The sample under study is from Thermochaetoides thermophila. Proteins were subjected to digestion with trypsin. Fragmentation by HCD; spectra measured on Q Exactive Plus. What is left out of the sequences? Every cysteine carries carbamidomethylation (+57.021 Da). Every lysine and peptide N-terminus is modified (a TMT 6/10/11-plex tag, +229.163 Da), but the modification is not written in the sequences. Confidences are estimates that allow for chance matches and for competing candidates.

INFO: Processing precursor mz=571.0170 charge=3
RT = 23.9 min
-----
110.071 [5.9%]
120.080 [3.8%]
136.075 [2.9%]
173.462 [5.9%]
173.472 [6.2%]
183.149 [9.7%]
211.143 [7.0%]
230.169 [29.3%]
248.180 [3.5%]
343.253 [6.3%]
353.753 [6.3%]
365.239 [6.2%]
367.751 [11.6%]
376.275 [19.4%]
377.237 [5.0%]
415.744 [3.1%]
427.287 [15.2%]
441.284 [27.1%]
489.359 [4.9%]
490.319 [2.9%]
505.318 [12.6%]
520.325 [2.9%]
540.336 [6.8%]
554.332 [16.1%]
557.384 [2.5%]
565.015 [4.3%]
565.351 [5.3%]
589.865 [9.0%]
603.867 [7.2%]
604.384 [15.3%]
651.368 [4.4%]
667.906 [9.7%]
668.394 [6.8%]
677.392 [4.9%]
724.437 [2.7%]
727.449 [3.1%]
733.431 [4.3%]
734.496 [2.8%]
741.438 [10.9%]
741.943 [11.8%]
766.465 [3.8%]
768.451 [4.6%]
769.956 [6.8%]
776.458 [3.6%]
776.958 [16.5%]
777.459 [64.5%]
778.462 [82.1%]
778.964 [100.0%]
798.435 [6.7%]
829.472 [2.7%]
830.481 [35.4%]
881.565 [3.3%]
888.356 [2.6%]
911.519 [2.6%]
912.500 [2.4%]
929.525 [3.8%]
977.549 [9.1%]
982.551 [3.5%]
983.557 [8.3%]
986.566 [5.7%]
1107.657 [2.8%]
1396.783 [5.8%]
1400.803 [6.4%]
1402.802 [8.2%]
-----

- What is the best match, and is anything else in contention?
  FKFPEVEK (confidence 0.99)

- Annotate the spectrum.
  m/z 376.28: y(1)
m/z 505.32: y(2)
m/z 604.38: y(3)
m/z 733.43: y(4)
m/z 830.48: y(5)
m/z 415.74: y(5) 2+
m/z 977.55: y(6)
m/z 667.91: y(7) 2+
m/z 377.24: b(1)
m/z 734.50: b(2)
m/z 367.75: b(2) 2+
m/z 881.57: b(3)
m/z 441.28: b(3) 2+
m/z 1107.66: b(5)
m/z 554.33: b(5) 2+
m/z 603.87: b(6) 2+
m/z 668.39: b(7) 2+
m/z 565.02: precursor-H2O 3+
m/z 120.08: imm. F
m/z 230.17: tag ion
m/z 565.35: precursor-H2O 3+ iso1